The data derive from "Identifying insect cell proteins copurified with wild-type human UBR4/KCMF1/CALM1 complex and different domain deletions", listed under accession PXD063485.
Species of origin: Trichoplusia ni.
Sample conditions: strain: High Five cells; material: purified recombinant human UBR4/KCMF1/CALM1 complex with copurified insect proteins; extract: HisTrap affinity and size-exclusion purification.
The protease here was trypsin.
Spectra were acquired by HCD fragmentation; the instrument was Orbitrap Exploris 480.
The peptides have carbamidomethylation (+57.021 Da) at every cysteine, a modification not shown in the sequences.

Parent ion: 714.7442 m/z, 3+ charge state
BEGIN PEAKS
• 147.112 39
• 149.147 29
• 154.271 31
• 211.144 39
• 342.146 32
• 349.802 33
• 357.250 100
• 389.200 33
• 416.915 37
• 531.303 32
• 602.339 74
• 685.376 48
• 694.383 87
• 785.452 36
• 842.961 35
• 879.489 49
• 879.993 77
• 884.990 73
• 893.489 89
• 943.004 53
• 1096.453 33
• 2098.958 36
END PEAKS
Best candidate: no reliable match